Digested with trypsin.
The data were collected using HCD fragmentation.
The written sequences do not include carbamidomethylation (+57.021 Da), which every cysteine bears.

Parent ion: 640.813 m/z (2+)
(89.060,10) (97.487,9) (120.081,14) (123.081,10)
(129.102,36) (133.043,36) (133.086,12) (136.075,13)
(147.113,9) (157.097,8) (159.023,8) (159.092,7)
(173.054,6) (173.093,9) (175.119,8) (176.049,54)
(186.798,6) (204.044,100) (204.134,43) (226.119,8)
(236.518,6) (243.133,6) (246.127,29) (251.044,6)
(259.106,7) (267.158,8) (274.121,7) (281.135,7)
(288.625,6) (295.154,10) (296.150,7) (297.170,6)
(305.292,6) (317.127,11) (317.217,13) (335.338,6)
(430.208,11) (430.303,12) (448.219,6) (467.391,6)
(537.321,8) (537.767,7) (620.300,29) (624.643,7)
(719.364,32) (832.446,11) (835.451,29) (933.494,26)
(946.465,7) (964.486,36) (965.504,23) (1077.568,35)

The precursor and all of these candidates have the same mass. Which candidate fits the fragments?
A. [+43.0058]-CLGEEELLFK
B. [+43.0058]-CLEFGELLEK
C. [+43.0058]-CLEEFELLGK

Choice C, [+43.0058]-CLEEFELLGK. In terms of matched b and y ions, the counts are 5 for A, 6 for B and 9 for C.

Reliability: 99%
Fragment annotation: 204.044 -> b1, 176.049 -> a1, 204.134 -> y2, 964.486 -> y8, 133.043 -> immonium C(cam), 129.102 -> y1-H2O, 1077.568 -> y9, 835.451 -> y7, 120.081 -> immonium F, 317.217 -> y3, 430.303 -> y4, 317.127 -> b2, 147.113 -> y1, 243.133 -> int LE